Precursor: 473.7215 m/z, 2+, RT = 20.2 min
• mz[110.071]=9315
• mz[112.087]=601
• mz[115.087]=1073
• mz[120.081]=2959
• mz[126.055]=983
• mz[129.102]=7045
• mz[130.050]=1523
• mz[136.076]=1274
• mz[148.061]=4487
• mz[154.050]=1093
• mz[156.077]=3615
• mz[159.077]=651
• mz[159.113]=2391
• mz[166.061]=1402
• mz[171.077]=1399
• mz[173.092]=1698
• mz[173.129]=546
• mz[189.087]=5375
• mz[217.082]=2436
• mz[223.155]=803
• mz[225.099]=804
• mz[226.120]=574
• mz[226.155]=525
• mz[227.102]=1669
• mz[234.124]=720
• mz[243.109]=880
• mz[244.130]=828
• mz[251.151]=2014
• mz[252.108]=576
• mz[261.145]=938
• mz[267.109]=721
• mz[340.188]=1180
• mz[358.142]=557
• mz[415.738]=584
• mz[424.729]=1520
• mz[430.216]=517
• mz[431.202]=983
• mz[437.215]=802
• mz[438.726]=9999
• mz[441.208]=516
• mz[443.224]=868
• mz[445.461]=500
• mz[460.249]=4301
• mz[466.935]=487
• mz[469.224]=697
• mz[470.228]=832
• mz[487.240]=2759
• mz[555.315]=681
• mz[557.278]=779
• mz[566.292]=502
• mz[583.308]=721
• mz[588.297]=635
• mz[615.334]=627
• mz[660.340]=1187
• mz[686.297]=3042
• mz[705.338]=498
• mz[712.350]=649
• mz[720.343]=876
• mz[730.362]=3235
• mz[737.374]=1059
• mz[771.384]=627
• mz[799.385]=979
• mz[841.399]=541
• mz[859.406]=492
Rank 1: SEDKPEIE
Posterior probability: 99%
Modifications: none
Precursor error: -0.7 ppm
Intensity explained: 28%
Backbone bonds with an ion: 6 of 7
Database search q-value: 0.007
Measured neutral mass: 945.428 Da
Labelled peaks: 148.06 [y1], 261.15 [y2], 487.24 [y4], 615.33 [y5], 730.36 [y6], 859.41 [y7], 217.08 [b2], 686.30 [b6], 799.39 [b7], 130.05 [y1-H2O], 712.35 [y6-H2O], 841.40 [y7-H2O], 189.09 [a2], 771.38 [a7], 340.19 [internal PEI], 470.23 [internal EDKP]

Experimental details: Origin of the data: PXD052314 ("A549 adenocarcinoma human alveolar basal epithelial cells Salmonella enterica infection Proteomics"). The study's record names Escherichia coli and Homo sapiens. Recorded for this sample: strain: A549; material: cells. No protease was used to prepare these peptides. Fragmentation was carried out by HCD, with Orbitrap Exploris 480 as the instrument.